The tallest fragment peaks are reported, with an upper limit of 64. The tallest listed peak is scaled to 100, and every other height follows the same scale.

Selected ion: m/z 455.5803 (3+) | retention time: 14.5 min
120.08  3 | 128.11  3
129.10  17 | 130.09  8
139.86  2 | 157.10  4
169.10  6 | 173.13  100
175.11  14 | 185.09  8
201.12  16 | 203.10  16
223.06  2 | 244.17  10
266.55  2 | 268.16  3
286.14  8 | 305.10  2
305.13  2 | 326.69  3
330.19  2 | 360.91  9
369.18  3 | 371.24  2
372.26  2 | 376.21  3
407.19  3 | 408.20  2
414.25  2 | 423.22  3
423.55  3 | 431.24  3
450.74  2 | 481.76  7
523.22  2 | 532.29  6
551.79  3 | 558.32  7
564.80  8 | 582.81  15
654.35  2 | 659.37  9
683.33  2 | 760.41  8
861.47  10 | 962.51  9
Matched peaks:
mz,ion
244.17,y2 +PK
372.26,y3 +K
558.32,y5 +GE
659.37,y6 +T
330.19,y6++
760.41,y7 +T
861.47,y8 +T
431.24,y8++
962.51,y9 +T
481.76,y9++
532.29,y10++ +T
582.81,y11++ +T
201.12,b2 +SI
129.10,y1-H2O
130.09,y1-NH3
173.13,a2
175.11,int. TT-CO
185.09,int. TT-H2O
203.10,int. TT
Best hit: SITTTTTTGEKPK (99%)
Mods: none
Molecular formula: C57H101N15O23
Precursor error: -0.3 ppm
Intensity explained: 75%
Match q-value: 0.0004
Precursor neutral mass: 1363.719 Da

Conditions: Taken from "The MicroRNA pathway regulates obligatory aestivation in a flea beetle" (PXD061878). Sample origin: Psylliodes chrysocephalus. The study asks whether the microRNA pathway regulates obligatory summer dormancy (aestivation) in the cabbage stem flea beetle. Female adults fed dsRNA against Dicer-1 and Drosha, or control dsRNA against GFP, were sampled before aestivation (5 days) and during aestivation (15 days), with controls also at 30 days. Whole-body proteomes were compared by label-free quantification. Sample details: material: whole body, adult females (pool of 4). The digest was prepared with trypsin. Spectra were recorded on Q Exactive using HCD fragmentation.